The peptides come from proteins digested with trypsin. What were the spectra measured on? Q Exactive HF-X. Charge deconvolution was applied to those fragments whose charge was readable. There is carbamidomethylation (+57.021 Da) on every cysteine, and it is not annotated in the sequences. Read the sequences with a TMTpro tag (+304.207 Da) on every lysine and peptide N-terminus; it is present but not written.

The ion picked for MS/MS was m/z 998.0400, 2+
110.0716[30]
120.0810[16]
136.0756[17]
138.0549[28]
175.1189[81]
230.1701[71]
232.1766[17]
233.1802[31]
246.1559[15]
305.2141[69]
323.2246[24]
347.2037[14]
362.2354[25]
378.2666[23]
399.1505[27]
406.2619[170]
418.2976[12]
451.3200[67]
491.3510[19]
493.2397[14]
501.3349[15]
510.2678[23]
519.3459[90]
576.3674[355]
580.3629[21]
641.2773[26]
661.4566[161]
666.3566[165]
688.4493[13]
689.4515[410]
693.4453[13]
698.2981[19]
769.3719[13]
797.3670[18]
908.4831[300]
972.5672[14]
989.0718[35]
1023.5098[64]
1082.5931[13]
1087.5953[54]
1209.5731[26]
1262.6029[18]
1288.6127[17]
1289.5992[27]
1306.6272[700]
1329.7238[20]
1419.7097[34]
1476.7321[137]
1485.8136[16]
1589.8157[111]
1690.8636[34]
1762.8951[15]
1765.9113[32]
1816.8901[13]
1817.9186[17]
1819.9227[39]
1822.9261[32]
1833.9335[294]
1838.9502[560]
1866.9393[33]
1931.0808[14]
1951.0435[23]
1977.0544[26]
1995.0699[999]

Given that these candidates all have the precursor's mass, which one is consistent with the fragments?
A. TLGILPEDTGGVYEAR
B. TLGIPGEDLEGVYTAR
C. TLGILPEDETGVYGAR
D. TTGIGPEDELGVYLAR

The answer is B. Matches (b and y ions) = 10 for A, 20 for B, 10 for C and 4 for D.

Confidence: firm
Peaks accounted for:
136.0756	immonium Y
175.1189	y(1)+
246.1559	y(2)+
305.2141	whole tag
347.2037	y(3)+
378.2666	a(1)+
399.1505	int PGED
406.2619	b(1)+
491.3510	a(2)+
493.2397	y(4)-NH3+
501.3349	b(2)-H2O+
510.2678	y(4)+
519.3459	b(2)+
576.3674	b(3)+
641.2773	int PGEDLE
661.4566	a(4)+
666.3566	y(6)+
689.4515	b(4)+
908.4831	y(8)+
972.5672	b(7)+
1023.5098	y(9)+
1087.5953	b(8)+
1209.5731	y(11)+
1288.6127	y(12)-H2O+
1289.5992	y(12)-NH3+
1306.6272	y(12)+
1329.7238	b(10)+
1419.7097	y(13)+
1476.7321	y(14)+
1485.8136	b(12)+
1589.8157	y(15)+
1995.0699	parent+